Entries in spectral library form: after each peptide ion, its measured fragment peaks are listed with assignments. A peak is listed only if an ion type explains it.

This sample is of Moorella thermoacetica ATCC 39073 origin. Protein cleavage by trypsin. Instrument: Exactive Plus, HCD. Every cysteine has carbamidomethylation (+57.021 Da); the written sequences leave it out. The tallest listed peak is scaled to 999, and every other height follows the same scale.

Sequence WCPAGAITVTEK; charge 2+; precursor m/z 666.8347
129.1023;157 "y1-H2O",130.0862;37 "y1-NH3",133.0429;32 "immonium C(cam)",141.1021;77 "internal PA-CO",147.1127;75 "y1",159.0915;860 "immonium W",
169.0970;95 "internal PA",226.1180;49 "internal PAG",258.1437;33 "y2-H2O",276.1557;32 "y2",297.1552;156 "internal PAGA",319.1218;408 "a2",
329.1284;30 "internal CPA",347.1166;471 "b2",377.2023;99 "y3",410.2392;151 "internal PAGAI",476.2720;74 "y4",493.7790;198 "y10²⁺",
511.2872;95 "internal PAGAIT",564.7874;28 "y11-H2O²⁺",573.7939;55 "y11²⁺",577.3181;179 "y5",690.4042;90 "y6",818.4604;204 "y8",
889.4975;139 "y9",968.5389;59 "y10-H2O",986.5503;999 "y10"
Confidence: firm

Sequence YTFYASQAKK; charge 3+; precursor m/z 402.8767
84.0450;60 "immonium Q-NH3",84.0814;135 "immonium K-NH3",101.0713;60 "immonium Q",120.0810;344 "immonium F",129.1023;214 "y1-H2O",130.0862;49 "y1-NH3",
136.0757;999 "immonium Y",147.1126;83 "y1",200.1390;52 "internal AK",207.1126;34 "internal YA-CO",216.0980;22 "internal SQ",221.1283;281 "internal TF-CO",
231.1121;22 "internal TF-H2O",235.1070;27 "internal YA",237.1231;146 "a2",247.1070;34 "b2-H2O",249.1229;69 "internal TF",265.1180;47 "b2",
275.2075;40 "y2",283.1437;179 "internal FY-CO",287.1339;49 "internal ASQ",311.1387;41 "internal FY",316.6893;18 "y6²⁺",346.2441;50 "y3",
358.1722;31 "internal ASQA",394.1739;27 "b3-H2O",398.2220;43 "y7²⁺",457.2768;17 "y4-NH3",471.7555;34 "y8²⁺",474.3020;17 "y4",
561.3355;96 "y5",632.3719;204 "y6",777.4196;18 "y7-H2O",795.4343;151 "y7"
Confidence: firm

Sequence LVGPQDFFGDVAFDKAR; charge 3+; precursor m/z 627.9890
143.1178;155 "internal VA-CO",155.0814;207 "internal GP",171.1123;95 "internal VA",175.1187;378 "y1",185.1647;999 "a2",213.1594;239 "b2",
226.1185;207 "internal PQ",283.1393;122 "internal GPQ",318.6760;93 "y5²⁺",320.1230;100 "internal FGD",341.1445;210 "internal PQD",354.1945;104 "y6²⁺",
374.2503;334 "y3",398.1670;208 "internal GPQD",403.7301;132 "y7²⁺",489.2790;210 "y4",489.7532;111 "y9²⁺",538.2654;154 "y14³⁺",
563.2861;191 "y10²⁺",636.3467;427 "y5",636.8206;113 "y11²⁺",694.3349;210 "y12²⁺",707.3833;544 "y6",749.8529;202 "y13-NH3²⁺",
806.4515;274 "y7",835.3990;235 "y15²⁺",921.4797;150 "y8",978.4974;555 "y9",1125.5674;386 "y10",1272.6364;170 "y11",
1387.6666;184 "y12"
Confidence: firm